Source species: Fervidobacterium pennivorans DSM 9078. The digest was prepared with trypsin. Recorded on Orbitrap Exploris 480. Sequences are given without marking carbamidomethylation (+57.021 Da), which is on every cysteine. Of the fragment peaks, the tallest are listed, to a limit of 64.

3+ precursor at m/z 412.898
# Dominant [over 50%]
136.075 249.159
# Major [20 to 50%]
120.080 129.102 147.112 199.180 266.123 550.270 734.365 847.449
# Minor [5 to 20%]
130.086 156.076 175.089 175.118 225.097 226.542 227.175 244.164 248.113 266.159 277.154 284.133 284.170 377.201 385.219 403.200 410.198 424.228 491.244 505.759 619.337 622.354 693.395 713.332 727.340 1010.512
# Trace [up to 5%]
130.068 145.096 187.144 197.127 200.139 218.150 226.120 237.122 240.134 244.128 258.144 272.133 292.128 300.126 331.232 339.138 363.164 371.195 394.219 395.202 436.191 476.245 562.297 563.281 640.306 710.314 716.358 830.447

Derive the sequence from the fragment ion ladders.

Precursor m/z 412.898 at 3+ works out to 1235.672 Da neutral mass.

We read the y series from the C-terminus, starting from water plus a proton (19.018):
y1 147.112: +128.094 = K
y3 377.201: +230.089 = a gap, perhaps E + T, or M + V
y4 491.244: +114.043 = N
y5 619.337: +128.093 = K
y6 734.365: +115.028 = D
y7 847.449: +113.084 = L/I
y8 1010.512: +163.063 = Y
How far from the last y ion to MH+? 226.17 = maybe L/I + L/I

Result: (226.17 Da)YLDKN(230.089 Da)K, incomplete where a mass is shown. L is written for L/I.

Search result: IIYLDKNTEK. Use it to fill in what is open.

Gap 226.17 -> II (226.168)
Gap 230.089 -> TE (230.090)
Total: 1235.676 Da calculated, 1235.672 Da from the precursor.

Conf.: 0.99
Marked peaks: 129.10 y1-H2O+, 130.07 y2-NH3++, 130.09 y1-NH3+, 136.08 Imm-Y, 147.11 y1+, 199.18 a2+, 227.18 b2+, 237.12 y4-H2O++, 244.13 internal-DK, 249.16 internal-IY-CO, 258.14 y2-H2O+, 277.15 internal-IY, 377.20 y3+, 424.23 y7++, 491.24 y4+, 505.76 y8++, 562.30 y9++, 619.34 y5+, 716.36 y6-H2O+, 734.37 y6+, 847.45 y7+, 1010.51 y8+